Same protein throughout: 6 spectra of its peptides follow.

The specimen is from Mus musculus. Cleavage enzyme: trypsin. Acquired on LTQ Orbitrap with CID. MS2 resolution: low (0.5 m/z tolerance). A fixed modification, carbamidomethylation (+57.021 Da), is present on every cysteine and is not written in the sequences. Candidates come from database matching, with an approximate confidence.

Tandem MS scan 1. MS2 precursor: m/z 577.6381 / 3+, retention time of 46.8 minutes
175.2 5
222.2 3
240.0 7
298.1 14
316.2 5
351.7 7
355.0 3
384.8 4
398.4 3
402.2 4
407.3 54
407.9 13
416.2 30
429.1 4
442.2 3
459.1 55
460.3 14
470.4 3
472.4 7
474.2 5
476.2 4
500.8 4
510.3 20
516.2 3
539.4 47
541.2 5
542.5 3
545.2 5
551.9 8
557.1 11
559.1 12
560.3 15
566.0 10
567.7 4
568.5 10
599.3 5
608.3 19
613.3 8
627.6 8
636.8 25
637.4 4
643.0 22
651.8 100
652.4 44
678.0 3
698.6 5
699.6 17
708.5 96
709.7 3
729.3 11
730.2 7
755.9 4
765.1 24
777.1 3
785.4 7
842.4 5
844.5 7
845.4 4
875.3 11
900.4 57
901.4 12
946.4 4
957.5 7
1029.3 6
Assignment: DSLISIRDEKDGLNR
Probability correct: 99%
Peak labels:
175.2 5 ?
222.2 3 ?
240.0 7 ?
298.1 14 b(3)-H2O
316.2 5 b(3)
351.7 7 y(6)^2+
355.0 3 ?
384.8 4 ?
398.4 3 ?
402.2 4 y(3)
407.3 54 y(7)-H2O^2+
407.9 13 ?
416.2 30 y(7)^2+
429.1 4 ?
442.2 3 ?
459.1 55 y(4)
460.3 14 y(4) iso1
470.4 3 ?
472.4 7 ?
474.2 5 ?
476.2 4 ?
500.8 4 ?
510.3 20 y(13)^3+
516.2 3 b(5)
539.4 47 y(14)^3+
541.2 5 ?
542.5 3 ?
545.2 5 ?
551.9 8 y(9)^2+
557.1 11 y(5)-NH3
559.1 12 ?
560.3 15 ?
566.0 10 ?
567.7 4 ?
568.5 10 ?
599.3 5 ?
608.3 19 y(10)^2+
613.3 8 ?
627.6 8 ?
636.8 25 b(11)^2+
637.4 4 ?
643.0 22 y(11)-H2O^2+
651.8 100 y(11)^2+
652.4 44 ?
678.0 3 ?
698.6 5 ?
699.6 17 y(12)-H2O^2+
708.5 96 y(12)^2+
709.7 3 ?
729.3 11 ?
730.2 7 ?
755.9 4 ?
765.1 24 y(13)^2+
777.1 3 ?
785.4 7 b(7)
842.4 5 ?
844.5 7 ?
845.4 4 ?
875.3 11 ?
900.4 57 b(8)
901.4 12 b(8) iso1
946.4 4 y(8)
957.5 7 ?
1029.3 6 ?

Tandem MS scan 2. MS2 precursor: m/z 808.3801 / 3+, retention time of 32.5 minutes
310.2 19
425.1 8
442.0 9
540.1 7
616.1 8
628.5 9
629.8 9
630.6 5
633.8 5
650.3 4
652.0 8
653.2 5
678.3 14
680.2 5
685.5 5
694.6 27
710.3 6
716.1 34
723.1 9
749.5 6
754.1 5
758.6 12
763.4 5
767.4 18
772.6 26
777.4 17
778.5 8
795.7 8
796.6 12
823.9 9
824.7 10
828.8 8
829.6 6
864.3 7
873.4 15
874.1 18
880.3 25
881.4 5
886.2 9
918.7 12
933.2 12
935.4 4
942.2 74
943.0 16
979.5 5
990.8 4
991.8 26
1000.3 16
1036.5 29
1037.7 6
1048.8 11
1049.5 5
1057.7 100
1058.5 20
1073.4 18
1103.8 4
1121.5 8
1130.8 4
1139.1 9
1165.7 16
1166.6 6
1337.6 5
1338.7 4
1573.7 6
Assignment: YDYVHVGTWHEGVLNIDDYK
Probability correct: 99%
Peak labels:
310.2 19 y(2)
425.1 8 ?
442.0 9 ?
540.1 7 ?
616.1 8 ?
628.5 9 y(16)^3+
629.8 9 b(10)^2+
630.6 5 ?
633.8 5 ?
650.3 4 a(5)
652.0 8 y(11)^2+
653.2 5 ?
678.3 14 b(5)
680.2 5 ?
685.5 5 ?
694.6 27 b(11)^2+
710.3 6 ?
716.1 34 y(18)^3+
723.1 9 b(12)^2+
749.5 6 ?
754.1 5 ?
758.6 12 ?
763.4 5 b(13)-H2O^2+
767.4 18 y(6)
772.6 26 b(13)^2+
777.4 17 b(6)
778.5 8 b(6) iso1
795.7 8 y(13)^2+
796.6 12 ?
823.9 9 y(14)^2+
824.7 10 ?
828.8 8 b(14)^2+
829.6 6 ?
864.3 7 ?
873.4 15 y(15)^2+
874.1 18 ?
880.3 25 y(7)
881.4 5 y(7) iso1
886.2 9 b(15)^2+
918.7 12 ?
933.2 12 ?
935.4 4 b(8)
942.2 74 y(16)^2+
943.0 16 ?
979.5 5 y(8)
990.8 4 ?
991.8 26 y(17)^2+
1000.3 16 b(17)^2+
1036.5 29 y(9)
1037.7 6 y(9) iso1
1048.8 11 ?
1049.5 5 ?
1057.7 100 b(18)^2+
1058.5 20 ?
1073.4 18 y(18)^2+
1103.8 4 ?
1121.5 8 b(9)
1130.8 4 ?
1139.1 9 b(19)^2+
1165.7 16 y(10)
1166.6 6 y(10) iso1
1337.6 5 ?
1338.7 4 ?
1573.7 6 ?

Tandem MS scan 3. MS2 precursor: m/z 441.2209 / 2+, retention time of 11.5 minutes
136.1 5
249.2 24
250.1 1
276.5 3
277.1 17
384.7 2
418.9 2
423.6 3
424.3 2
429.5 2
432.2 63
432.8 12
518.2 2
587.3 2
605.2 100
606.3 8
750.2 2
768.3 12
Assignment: IYSNAGEK
Probability correct: 99%
Peak labels:
136.1 5 immonium Y
249.2 24 a(2)
250.1 1 ?
276.5 3 ?
277.1 17 b(2)
384.7 2 y(7)^2+
418.9 2 ?
423.6 3 ?
424.3 2 ?
429.5 2 ?
432.2 63 precursor-H2O^2+
432.8 12 ?
518.2 2 y(5)
587.3 2 y(6)-H2O
605.2 100 y(6)
606.3 8 b(6)
750.2 2 ?
768.3 12 y(7)

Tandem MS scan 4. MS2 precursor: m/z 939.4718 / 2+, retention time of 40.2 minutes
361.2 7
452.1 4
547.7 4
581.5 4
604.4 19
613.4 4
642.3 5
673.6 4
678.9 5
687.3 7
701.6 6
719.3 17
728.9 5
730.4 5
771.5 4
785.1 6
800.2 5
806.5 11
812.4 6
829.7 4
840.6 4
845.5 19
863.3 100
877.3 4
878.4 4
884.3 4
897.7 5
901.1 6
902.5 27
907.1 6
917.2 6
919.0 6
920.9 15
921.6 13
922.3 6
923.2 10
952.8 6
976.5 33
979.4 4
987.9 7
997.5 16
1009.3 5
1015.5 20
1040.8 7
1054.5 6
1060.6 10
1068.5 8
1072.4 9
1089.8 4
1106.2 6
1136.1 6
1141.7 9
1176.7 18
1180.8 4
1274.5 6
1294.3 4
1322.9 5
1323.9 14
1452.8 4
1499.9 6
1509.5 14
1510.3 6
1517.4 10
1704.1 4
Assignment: LGVVGEFSLIGSDGWADR
Probability correct: 99%
Peak labels:
361.2 7 y(3)
452.1 4 ?
547.7 4 ?
581.5 4 ?
604.4 19 y(5)
613.4 4 ?
642.3 5 ?
673.6 4 ?
678.9 5 ?
687.3 7 ?
701.6 6 ?
719.3 17 y(6)
728.9 5 ?
730.4 5 ?
771.5 4 b(8)-H2O
785.1 6 ?
800.2 5 ?
806.5 11 y(7)
812.4 6 ?
829.7 4 ?
840.6 4 ?
845.5 19 y(16)-H2O^2+ or y(8)-H2O
863.3 100 y(8)
877.3 4 ?
878.4 4 ?
884.3 4 ?
897.7 5 ?
901.1 6 ?
902.5 27 b(9)
907.1 6 ?
917.2 6 ?
919.0 6 ?
920.9 15 ?
921.6 13 ?
922.3 6 ?
923.2 10 ?
952.8 6 ?
976.5 33 y(9)
979.4 4 ?
987.9 7 ?
997.5 16 b(10)-H2O
1009.3 5 ?
1015.5 20 b(10)
1040.8 7 ?
1054.5 6 b(11)-H2O
1060.6 10 ?
1068.5 8 ?
1072.4 9 b(11) or y(10)-NH3
1089.8 4 ?
1106.2 6 ?
1136.1 6 ?
1141.7 9 b(12)-H2O
1176.7 18 y(11)
1180.8 4 ?
1274.5 6 ?
1294.3 4 ?
1322.9 5 ?
1323.9 14 y(12)
1452.8 4 y(13)
1499.9 6 b(15)-H2O
1509.5 14 y(14)
1510.3 6 ?
1517.4 10 ?
1704.1 4 ?

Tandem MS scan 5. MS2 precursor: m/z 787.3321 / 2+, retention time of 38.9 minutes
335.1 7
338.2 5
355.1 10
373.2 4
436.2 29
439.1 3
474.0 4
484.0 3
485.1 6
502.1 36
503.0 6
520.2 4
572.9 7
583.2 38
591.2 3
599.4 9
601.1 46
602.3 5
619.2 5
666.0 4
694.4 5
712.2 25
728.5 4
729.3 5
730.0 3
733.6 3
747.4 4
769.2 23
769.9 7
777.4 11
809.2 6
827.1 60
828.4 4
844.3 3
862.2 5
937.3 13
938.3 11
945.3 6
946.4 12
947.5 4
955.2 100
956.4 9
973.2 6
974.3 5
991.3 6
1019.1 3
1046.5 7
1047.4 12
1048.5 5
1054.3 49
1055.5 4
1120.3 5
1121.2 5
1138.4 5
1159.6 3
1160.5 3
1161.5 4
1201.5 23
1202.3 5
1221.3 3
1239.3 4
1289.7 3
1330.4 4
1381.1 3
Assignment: ENEFVQDEFTCR
Probability correct: 99%
Peak labels:
335.1 7 y(2)
338.2 5 ?
355.1 10 b(3)-H2O
373.2 4 b(3)
436.2 29 y(3)
439.1 3 ?
474.0 4 ?
484.0 3 ?
485.1 6 ?
502.1 36 b(4)-H2O
503.0 6 ?
520.2 4 b(4)
572.9 7 ?
583.2 38 y(4)
591.2 3 a(5)
599.4 9 ?
601.1 46 y(9)^2+ or b(5)-H2O
602.3 5 b(5)-NH3
619.2 5 b(5)
666.0 4 ?
694.4 5 y(5)-H2O
712.2 25 y(5)
728.5 4 ?
729.3 5 b(6)-H2O
730.0 3 ?
733.6 3 ?
747.4 4 b(6)
769.2 23 ?
769.9 7 ?
777.4 11 ?
809.2 6 y(6)-H2O
827.1 60 y(6)
828.4 4 ?
844.3 3 b(7)-H2O
862.2 5 b(7)
937.3 13 y(7)-H2O
938.3 11 ?
945.3 6 ?
946.4 12 ?
947.5 4 ?
955.2 100 y(7)
956.4 9 y(7) iso1
973.2 6 b(8)-H2O
974.3 5 ?
991.3 6 b(8)
1019.1 3 ?
1046.5 7 ?
1047.4 12 ?
1048.5 5 ?
1054.3 49 y(8)
1055.5 4 ?
1120.3 5 b(9)-H2O
1121.2 5 ?
1138.4 5 b(9)
1159.6 3 ?
1160.5 3 ?
1161.5 4 ?
1201.5 23 y(9)
1202.3 5 ?
1221.3 3 b(10)-H2O
1239.3 4 ?
1289.7 3 ?
1330.4 4 y(10)
1381.1 3 ?

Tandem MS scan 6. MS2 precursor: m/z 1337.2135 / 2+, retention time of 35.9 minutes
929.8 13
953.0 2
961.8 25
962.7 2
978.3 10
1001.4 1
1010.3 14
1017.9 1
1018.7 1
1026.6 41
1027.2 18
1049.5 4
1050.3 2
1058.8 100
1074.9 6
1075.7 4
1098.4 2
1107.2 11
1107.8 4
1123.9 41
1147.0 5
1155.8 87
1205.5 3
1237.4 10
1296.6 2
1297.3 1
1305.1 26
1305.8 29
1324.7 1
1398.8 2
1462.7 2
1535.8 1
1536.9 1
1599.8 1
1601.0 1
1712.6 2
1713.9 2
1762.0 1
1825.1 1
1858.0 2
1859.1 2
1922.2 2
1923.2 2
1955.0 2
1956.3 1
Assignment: SLYPPPPPPQHLQM(+15.99)LPLQLSTFR
Probability correct: 99%
Peak labels:
929.8 13 ?
953.0 2 ?
961.8 25 y(8)
962.7 2 y(8) iso1
978.3 10 ?
1001.4 1 ?
1010.3 14 y(17)^2+
1017.9 1 ?
1018.7 1 ?
1026.6 41 ?
1027.2 18 ?
1049.5 4 ?
1050.3 2 ?
1058.8 100 y(18)^2+
1074.9 6 ?
1075.7 4 ?
1098.4 2 y(19)-H2O^2+
1107.2 11 y(19)^2+
1107.8 4 ?
1123.9 41 ?
1147.0 5 y(20)-H2O^2+
1155.8 87 y(20)^2+
1205.5 3 ?
1237.4 10 y(21)^2+
1296.6 2 ?
1297.3 1 ?
1305.1 26 ?
1305.8 29 ?
1324.7 1 ?
1398.8 2 ?
1462.7 2 ?
1535.8 1 ?
1536.9 1 ?
1599.8 1 ?
1601.0 1 ?
1712.6 2 ?
1713.9 2 ?
1762.0 1 ?
1825.1 1 ?
1858.0 2 ?
1859.1 2 ?
1922.2 2 y(16)
1923.2 2 ?
1955.0 2 ?
1956.3 1 ?

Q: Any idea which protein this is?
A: Metabotropic glutamate receptor 1 (Grm1, P97772).

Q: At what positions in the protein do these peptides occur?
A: DSLISIRDEKDGLNR (125-139), IYSNAGEK (261-268), LGVVGEFSLIGSDGWADR (306-323), YDYVHVGTWHEGVLNIDDYK (492-511), ENEFVQDEFTCR (552-563), SLYPPPPPPQHLQMLPLQLSTFR (1070-1092).

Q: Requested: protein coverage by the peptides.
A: Covered: 96 of 1199 residues = 8%.